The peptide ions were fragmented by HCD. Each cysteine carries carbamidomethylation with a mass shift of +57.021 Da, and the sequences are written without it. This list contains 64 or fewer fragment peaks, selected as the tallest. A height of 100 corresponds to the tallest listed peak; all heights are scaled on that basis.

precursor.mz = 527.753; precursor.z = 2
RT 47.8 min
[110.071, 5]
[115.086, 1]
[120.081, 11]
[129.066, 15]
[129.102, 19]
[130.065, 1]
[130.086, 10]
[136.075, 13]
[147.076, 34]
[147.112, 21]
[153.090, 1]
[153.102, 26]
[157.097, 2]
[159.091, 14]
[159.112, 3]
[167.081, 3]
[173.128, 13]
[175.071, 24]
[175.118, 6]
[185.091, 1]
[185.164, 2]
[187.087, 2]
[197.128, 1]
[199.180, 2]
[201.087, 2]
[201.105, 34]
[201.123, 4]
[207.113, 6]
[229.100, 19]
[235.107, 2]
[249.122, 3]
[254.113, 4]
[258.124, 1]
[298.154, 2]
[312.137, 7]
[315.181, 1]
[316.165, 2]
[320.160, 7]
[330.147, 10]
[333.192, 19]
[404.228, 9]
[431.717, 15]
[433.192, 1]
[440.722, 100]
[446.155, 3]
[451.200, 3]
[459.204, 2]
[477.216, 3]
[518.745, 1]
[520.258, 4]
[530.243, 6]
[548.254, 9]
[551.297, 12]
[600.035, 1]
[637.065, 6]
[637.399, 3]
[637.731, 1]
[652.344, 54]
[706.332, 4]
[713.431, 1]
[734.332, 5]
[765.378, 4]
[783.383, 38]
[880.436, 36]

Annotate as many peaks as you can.
120.08	imm. F
129.10	y1-H2O
130.09	y1-NH3
147.08	a2
147.11	y1
157.10	internal SP-CO
159.09	imm. W
167.08	internal SP-H2O
175.07	b2
185.09	internal SP
201.11	internal PM-CO
229.10	internal PM
249.12	internal TF
254.11	b3-H2O
258.12	internal AW
312.14	internal PMT-H2O
315.18	y2-H2O
316.17	y2-NH3
320.16	internal TFA
330.15	internal PMT
333.19	y2
404.23	y3
431.72	y7-H2O 2+
440.72	y7 2+
451.20	internal MTFA
477.22	internal PMTF
518.75	precursor-H2O 2+
548.25	internal PMTFA
551.30	y4
652.34	y5
734.33	internal PMTFAW
765.38	y6-H2O
783.38	y6
880.44	y7

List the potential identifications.
SSPMTFAWK [firm, 99%]

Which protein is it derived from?
Leucine-rich repeats and immunoglobulin-like domains protein 1 (LRIG1, Q96JA1), residues 523 to 531.

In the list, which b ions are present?
b2.